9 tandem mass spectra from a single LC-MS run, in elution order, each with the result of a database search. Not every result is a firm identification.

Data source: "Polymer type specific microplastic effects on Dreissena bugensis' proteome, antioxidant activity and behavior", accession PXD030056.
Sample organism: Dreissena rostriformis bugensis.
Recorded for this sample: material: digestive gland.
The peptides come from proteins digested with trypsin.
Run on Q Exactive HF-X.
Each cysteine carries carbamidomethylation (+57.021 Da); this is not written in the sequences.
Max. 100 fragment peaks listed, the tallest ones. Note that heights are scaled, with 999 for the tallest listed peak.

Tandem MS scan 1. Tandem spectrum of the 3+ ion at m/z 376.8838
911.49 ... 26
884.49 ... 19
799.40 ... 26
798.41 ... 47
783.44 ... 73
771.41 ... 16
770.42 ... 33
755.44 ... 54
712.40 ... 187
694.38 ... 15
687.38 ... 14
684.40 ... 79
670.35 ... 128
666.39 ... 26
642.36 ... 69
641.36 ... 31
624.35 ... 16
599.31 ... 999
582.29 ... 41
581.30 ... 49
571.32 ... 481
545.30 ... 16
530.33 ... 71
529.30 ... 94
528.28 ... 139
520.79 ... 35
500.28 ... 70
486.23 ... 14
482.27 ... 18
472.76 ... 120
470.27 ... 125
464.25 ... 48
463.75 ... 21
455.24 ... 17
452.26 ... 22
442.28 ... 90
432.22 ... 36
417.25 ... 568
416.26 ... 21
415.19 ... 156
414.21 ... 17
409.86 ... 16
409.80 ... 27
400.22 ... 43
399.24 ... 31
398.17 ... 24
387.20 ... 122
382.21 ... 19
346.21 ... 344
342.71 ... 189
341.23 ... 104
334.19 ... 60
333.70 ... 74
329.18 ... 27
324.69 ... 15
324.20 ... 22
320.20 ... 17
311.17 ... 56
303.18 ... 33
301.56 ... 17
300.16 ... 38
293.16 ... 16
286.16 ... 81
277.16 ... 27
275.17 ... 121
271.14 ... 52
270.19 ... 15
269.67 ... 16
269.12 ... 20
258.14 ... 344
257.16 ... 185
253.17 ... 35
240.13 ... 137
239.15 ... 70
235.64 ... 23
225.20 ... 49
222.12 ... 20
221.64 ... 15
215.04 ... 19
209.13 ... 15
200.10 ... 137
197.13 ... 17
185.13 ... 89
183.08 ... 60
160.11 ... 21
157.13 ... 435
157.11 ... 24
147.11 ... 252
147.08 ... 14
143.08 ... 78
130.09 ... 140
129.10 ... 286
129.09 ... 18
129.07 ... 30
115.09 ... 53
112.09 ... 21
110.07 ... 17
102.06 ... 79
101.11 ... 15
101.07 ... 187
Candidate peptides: no peptide assigned

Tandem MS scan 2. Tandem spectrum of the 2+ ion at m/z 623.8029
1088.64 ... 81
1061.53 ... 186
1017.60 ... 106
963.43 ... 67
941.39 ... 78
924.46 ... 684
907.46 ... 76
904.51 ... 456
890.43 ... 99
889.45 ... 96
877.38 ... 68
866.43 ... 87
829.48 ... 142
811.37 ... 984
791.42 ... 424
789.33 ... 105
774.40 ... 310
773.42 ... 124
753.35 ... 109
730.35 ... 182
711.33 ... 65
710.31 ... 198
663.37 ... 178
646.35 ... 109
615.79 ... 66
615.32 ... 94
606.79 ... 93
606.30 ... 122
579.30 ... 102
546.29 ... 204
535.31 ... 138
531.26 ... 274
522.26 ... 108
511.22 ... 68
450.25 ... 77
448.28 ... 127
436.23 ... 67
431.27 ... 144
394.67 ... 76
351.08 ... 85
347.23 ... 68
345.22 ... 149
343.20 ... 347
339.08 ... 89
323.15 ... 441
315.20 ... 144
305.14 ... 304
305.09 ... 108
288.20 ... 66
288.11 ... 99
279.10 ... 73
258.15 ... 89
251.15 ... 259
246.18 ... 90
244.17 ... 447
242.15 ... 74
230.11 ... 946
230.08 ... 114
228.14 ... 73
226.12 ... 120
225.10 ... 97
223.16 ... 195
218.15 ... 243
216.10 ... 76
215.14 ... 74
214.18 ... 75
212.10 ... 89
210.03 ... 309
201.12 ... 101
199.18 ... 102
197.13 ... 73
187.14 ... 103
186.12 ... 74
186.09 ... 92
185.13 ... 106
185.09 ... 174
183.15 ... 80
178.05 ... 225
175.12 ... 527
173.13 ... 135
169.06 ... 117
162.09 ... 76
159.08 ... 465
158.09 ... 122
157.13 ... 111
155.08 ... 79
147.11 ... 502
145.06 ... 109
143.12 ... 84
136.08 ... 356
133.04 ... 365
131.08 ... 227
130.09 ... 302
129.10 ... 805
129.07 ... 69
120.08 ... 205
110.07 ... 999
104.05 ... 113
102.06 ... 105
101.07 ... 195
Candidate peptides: no peptide assigned

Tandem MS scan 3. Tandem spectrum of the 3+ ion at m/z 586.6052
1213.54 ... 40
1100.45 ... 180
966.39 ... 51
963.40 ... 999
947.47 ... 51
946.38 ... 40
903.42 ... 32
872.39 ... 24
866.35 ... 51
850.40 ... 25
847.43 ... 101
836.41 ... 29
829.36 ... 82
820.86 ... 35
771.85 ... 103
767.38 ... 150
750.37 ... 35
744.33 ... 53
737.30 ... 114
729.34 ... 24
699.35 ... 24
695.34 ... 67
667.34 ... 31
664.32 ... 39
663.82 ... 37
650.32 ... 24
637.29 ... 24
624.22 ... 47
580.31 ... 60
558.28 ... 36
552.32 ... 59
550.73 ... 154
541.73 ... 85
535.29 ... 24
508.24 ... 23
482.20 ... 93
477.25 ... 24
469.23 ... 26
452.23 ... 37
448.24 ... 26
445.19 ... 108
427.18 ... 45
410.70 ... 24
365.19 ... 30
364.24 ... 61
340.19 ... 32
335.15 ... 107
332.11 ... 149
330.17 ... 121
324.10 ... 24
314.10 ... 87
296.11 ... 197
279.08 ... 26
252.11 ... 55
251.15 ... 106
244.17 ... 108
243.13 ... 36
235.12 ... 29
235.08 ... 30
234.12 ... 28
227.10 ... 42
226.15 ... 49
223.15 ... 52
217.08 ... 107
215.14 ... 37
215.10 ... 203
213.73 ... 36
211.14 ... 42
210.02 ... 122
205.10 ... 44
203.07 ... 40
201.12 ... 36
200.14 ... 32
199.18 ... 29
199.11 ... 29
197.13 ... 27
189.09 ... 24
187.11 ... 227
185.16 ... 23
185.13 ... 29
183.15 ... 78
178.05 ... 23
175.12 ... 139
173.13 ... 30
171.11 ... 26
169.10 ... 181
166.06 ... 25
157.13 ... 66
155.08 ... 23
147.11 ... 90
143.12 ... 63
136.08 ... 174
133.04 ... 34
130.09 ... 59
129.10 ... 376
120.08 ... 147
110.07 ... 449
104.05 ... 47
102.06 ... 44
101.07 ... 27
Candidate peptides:
1) VDSELLHPEICECR at M+1 | firm, 99%
Calculated mass: 1755.7920 Da
Backbone bonds with an ion: 11 of 13
What each peak is: y7 963.40; imm H 110.07; a2 187.11; b2 215.10; y8 1100.45; y8²⁺ 550.73; internal-DSE 332.11; y1 175.12; internal-SEL 330.17; y5 737.30; internal-DSEL 445.19; internal-SE 217.08; y2 335.15; internal-LH 251.15; y12²⁺ 771.85; y7²⁺ 482.20; internal-DSE-H2O 314.10; y8-H2O²⁺ 541.73; y13²⁺ 829.36; internal-LH-CO 223.15; y6 866.35; y4 624.22; imm E 102.06; internal-PE 227.10; internal-DS 203.07; y9 1213.54; y7-NH3 946.38; y10²⁺ M+1 664.32; y10²⁺ 663.82; internal-EL-CO 215.14; internal-EL 243.13; y13-NH3²⁺ 820.86; imm C(cam) 133.04; internal-PEI 340.19; internal-HP 235.12; internal-PE-CO 199.11; internal-SE-CO 189.09

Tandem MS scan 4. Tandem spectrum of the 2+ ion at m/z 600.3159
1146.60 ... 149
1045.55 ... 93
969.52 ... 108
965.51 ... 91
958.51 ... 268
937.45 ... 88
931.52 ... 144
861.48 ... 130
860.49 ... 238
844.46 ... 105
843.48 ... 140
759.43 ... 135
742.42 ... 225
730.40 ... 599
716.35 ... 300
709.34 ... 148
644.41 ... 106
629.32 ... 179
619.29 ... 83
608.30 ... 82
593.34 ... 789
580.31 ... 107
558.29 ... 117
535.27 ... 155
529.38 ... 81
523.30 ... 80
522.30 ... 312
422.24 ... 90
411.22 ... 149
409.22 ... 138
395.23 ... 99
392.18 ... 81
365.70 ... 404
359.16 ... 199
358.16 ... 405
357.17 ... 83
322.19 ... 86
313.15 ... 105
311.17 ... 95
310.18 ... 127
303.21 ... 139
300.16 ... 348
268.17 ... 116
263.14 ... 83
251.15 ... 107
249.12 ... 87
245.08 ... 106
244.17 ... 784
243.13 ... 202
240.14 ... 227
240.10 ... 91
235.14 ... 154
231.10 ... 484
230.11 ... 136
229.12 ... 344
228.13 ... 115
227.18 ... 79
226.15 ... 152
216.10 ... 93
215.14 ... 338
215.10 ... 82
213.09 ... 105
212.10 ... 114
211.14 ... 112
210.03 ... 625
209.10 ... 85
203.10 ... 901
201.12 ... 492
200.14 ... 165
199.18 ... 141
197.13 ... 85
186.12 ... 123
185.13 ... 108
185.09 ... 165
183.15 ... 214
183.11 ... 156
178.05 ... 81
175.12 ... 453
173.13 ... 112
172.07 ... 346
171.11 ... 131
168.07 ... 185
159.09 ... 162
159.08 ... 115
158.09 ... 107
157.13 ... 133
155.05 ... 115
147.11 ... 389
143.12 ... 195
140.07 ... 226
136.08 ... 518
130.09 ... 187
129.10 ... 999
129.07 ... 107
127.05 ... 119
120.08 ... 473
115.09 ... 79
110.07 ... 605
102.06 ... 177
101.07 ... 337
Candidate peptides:
1) TEQVLAFTYK | firm, 98%
Calculated mass: 1198.6234 Da
Backbone bonds with an ion: 8 of 9
What each peak is: y1-H2O 129.10; a2 203.10; imm Y 136.08; b2 231.10; imm F 120.08; y1 147.11; imm Q 101.07; y6 742.42; b3 359.16; y1-NH3 130.09; y5 629.32; imm E 102.06; y3 411.22; y2 310.18; y4 558.29; b2-H2O 213.09

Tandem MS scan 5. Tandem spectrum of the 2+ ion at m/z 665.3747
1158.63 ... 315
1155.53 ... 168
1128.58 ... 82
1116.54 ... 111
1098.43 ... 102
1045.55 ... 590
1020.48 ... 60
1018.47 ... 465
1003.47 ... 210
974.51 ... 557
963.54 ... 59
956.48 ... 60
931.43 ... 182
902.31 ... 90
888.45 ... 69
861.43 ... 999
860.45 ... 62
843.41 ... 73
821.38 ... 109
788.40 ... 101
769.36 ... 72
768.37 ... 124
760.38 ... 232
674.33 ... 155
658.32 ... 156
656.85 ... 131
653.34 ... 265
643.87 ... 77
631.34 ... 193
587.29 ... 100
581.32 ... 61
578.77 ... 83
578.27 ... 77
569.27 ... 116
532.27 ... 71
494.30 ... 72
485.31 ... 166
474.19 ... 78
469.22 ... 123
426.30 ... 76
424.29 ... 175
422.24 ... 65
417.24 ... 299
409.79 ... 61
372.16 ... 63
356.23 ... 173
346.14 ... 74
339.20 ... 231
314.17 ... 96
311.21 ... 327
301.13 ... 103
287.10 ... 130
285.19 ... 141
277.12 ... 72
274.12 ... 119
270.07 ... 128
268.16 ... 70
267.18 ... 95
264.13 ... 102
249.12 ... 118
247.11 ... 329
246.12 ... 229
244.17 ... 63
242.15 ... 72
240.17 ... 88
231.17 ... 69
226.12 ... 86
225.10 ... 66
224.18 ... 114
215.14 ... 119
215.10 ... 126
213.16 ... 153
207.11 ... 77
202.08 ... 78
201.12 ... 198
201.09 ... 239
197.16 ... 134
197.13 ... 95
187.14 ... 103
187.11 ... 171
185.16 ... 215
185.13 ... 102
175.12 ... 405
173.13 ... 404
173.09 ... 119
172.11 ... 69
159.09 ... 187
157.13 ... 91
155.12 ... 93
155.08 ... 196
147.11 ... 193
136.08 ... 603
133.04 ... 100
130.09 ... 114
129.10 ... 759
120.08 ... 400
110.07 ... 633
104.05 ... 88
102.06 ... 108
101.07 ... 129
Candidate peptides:
1) (carb)-KLAITEVDLER | good, 90%
Calculated mass: 1328.7300 Da
Backbone bonds with an ion: 9 of 10
What each peak is: y7 861.43; y9 1045.55; y8 974.51; y1 175.12; y10 1158.63; y3 417.24; y6 760.38; b3-NH3 339.20; y5 631.34; b3 356.23; b2 285.19; p-NH3²⁺ 656.85; imm E 102.06; b2-H2O 267.18; y7-H2O 843.41; y4 532.27; b2-NH3 268.16; b1 172.11

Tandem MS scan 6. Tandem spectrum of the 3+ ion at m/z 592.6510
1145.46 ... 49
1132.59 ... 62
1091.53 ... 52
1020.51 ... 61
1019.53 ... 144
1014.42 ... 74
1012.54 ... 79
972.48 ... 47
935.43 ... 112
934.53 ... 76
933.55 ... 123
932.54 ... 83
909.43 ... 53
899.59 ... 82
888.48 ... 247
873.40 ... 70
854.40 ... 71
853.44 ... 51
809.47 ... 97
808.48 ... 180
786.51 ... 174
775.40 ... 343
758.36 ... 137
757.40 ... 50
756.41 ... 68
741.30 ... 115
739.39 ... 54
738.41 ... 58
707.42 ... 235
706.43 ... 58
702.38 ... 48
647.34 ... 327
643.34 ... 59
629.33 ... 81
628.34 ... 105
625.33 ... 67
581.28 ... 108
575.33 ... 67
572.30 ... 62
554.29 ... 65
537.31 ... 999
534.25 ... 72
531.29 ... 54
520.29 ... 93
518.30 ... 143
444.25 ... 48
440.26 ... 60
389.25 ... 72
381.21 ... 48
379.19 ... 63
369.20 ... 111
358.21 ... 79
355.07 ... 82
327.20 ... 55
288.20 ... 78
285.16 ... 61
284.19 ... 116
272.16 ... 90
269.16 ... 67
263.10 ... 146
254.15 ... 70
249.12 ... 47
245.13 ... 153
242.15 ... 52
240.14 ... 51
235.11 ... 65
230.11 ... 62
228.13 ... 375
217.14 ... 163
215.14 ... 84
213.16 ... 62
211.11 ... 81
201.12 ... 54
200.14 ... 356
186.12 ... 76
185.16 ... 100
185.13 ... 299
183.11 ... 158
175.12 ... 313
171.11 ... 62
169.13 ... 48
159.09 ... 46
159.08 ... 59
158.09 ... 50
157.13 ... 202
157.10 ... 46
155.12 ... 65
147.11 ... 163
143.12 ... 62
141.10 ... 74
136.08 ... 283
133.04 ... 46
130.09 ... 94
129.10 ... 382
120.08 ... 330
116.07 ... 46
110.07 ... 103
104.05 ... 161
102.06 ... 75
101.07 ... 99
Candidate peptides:
1) LASAQTALMLQEETIR at M+1 | firm, 99%
Calculated mass: 1773.9295 Da
Backbone bonds with an ion: 12 of 15
What each peak is: y6 775.40; y5 647.34; y1 175.12; b2 185.13; y7 888.48; a2 157.13; imm M 104.05; y8 1019.53; y4 518.30; y6-NH3 758.36; imm Q 101.07; b3 272.16; y5-H2O 629.33; y2 288.20; y3-H2O²⁺ 186.12; imm E 102.06; y3 389.25; b3-H2O 254.15; b7-H2O 625.33; b6-H2O 554.29; y6-H2O²⁺ 379.19; b6 572.30; y9 1132.59; internal-ASA 230.11; b7 643.34; b8-H2O 738.41; b8-NH3 739.39; y1-NH3 158.09

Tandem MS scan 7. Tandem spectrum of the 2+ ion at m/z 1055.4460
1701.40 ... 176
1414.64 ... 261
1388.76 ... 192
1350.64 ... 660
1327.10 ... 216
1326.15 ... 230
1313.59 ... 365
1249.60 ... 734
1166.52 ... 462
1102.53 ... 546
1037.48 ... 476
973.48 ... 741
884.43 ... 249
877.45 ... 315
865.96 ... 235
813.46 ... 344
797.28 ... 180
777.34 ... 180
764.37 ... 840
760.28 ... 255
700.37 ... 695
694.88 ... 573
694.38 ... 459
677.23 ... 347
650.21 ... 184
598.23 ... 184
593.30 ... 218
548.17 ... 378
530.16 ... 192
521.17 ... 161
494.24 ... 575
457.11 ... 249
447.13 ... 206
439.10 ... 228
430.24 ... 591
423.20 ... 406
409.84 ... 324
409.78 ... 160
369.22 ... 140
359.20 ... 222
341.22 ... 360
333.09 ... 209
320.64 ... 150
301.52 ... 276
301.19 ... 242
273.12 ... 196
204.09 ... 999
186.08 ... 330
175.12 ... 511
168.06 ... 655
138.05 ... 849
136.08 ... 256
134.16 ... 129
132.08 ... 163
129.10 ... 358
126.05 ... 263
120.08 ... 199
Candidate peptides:
1) TGGGCDFTFECIGNVATM(ox)R at M+1 | firm, 99%
Calculated mass: 2107.8761 Da
Backbone bonds with an ion: 12 of 18
What each peak is: y7 764.37; y9-CH4SO 973.48; y11-CH4SO 1249.60; y7-CH4SO 700.37; y12-CH4SO 1350.64; y4-CH4SO 430.24; y4 494.24; y10-CH4SO 1102.53; y1 175.12; y9 1037.48; y10 1166.52; y3 423.20; b6 548.17; y11 1313.59; b7-H2O 677.23; y8 877.45; y12 1414.64; y3-CH4SO 359.20; y5 593.30; internal-GCD 333.09; imm F 120.08; b4 273.12; b6-H2O 530.16

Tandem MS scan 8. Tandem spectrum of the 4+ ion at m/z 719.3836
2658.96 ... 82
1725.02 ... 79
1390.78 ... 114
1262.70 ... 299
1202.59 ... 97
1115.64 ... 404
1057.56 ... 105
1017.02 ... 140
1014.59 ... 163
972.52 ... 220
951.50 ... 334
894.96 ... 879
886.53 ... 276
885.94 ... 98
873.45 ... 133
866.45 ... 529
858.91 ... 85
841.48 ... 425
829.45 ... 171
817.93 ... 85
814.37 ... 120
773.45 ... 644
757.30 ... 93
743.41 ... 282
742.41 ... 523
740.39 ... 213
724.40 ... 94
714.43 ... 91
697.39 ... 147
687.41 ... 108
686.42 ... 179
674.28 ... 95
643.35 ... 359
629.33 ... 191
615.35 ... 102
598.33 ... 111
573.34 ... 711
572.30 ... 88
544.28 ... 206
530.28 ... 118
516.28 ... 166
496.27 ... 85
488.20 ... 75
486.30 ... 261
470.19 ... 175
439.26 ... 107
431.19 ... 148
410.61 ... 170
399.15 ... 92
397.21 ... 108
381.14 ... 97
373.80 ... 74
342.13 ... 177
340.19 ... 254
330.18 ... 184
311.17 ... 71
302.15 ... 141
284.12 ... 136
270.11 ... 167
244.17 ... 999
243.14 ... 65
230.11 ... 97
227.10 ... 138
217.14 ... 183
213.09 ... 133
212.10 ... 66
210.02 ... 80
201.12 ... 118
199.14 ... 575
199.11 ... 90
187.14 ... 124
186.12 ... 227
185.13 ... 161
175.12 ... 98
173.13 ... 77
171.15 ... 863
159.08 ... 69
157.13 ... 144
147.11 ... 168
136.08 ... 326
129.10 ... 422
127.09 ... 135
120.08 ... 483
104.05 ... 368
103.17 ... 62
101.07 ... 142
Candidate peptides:
1) VVFGPELVMLGPDEQFTQLSISGGKPK at M+1 | firm, 99%
Calculated mass: 2872.5045 Da
Backbone bonds with an ion: 19 of 26
What each peak is: y2 244.17; y17²⁺ 894.96; a2 171.15; y6 573.34; y8 773.45; b2 199.14; y16²⁺ 866.45; b7 742.41; imm F 120.08; b8 841.48; y1-H2O 129.10; y11 1115.64; imm M 104.05; y18²⁺ 951.50; y12 1262.70; y9 886.53; y5 486.30; internal-PEL 340.19; internal-GK 186.12; b9 972.52; b6 629.33; internal-SGGK 330.18; y7 686.42; internal-PDE 342.13; internal-PDEQ 470.19; y1 147.11; internal-GPD 270.11; y10 1014.59; internal-FGPE 431.19; imm Q 101.07; internal-MLG 302.15; y19²⁺ 1017.02; internal-PE 227.10; internal-GPE 284.12; internal-PD 213.09; internal-LS 201.12; y13 1390.78; internal-GPEL 397.21; internal-PELV 439.26; y20-H2O²⁺ 1057.56; y17-H2O²⁺ 885.94; internal-TQ 230.11; b7-H2O 724.40; internal-GPDE 399.15; internal-PE-CO 199.11; y15²⁺ 817.93; internal-LS-CO 173.13; internal-TQ-H2O 212.10

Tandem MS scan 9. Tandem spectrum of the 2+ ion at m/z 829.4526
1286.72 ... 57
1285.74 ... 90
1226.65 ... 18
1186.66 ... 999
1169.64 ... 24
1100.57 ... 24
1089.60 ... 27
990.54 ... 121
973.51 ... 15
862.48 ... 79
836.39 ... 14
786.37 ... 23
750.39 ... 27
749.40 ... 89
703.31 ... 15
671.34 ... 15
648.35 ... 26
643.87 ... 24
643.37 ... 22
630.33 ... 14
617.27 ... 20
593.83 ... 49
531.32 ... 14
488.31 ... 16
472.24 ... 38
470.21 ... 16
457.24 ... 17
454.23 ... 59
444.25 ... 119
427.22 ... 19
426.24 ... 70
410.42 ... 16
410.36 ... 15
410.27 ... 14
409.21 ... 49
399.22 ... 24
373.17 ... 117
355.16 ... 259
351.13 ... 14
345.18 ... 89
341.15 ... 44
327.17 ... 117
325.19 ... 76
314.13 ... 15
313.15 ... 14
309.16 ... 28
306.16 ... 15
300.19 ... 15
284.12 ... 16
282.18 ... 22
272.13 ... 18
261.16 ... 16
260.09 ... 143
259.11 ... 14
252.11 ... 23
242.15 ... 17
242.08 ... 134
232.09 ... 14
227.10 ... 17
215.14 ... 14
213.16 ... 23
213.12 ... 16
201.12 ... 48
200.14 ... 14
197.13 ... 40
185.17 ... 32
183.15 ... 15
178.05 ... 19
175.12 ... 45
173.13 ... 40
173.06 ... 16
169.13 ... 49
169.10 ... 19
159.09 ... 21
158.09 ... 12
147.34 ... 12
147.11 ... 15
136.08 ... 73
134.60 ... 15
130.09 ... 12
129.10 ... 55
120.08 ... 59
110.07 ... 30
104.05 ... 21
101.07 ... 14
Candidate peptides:
1) N(deam)GSIVPVQITCSLLR | firm, 98%
Calculated mass: 1656.8869 Da
Backbone bonds with an ion: 11 of 14
What each peak is: y10 1186.66; b4-H2O 355.16; b3 260.09; b3-H2O 242.08; y8 990.54; a5 444.25; b4 373.17; y11 1285.74; a4 345.18; y6 749.40; y7 862.48; internal-PVQ 325.19; b5-H2O 454.23; y10²⁺ 593.83; internal-VP-CO 169.13; internal-SI 201.12; y1 175.12; internal-VP 197.13; internal-SI-CO 173.13; b5 472.24; internal-IV-CO 185.17; y9 1089.60; y5 648.35; y10-NH3 1169.64; y11²⁺ M+1 643.87; internal-IV 213.16; internal-SIV-H2O 282.18; y11²⁺ 643.37; internal-QI 242.15; y4 488.31; b2 173.06; y8-NH3 973.51; internal-SIV 300.19; imm Q 101.07; internal-IT 215.14; a3 232.09; y1-NH3 158.09